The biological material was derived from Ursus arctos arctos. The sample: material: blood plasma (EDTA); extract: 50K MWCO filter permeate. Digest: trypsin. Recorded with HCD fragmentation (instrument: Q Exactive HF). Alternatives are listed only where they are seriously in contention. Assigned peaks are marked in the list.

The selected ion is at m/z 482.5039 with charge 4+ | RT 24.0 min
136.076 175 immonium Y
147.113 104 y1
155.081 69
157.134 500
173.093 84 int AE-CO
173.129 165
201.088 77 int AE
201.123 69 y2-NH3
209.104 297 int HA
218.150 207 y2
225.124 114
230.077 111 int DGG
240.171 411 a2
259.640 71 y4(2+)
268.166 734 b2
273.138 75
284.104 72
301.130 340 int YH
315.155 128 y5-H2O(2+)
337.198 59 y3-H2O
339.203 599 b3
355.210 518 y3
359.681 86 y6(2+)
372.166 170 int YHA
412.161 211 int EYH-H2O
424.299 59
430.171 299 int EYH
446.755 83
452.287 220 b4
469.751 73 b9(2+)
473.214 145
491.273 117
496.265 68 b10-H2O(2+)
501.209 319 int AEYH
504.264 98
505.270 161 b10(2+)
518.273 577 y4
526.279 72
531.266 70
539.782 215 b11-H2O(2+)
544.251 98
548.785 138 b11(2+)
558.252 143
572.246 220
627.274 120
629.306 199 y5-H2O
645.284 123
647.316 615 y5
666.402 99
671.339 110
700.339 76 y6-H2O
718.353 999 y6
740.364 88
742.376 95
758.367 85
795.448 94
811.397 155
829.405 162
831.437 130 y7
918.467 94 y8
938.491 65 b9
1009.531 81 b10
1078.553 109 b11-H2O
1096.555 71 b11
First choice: (+26)-LQALKEDGGASLAEYHAK
P(correct): 0.90
Other candidates: none
PTMs: an acetaldehyde adduct on the N-terminus
Theoretical neutral mass: 1925.9847 Da
Error: +0.9 ppm
Explained intensity: 74%
Bonds covered: 12 of 17
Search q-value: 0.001
Precursor neutral mass: 1925.986 Da
Order not shown by the fragments: L1-Q2, K5-G9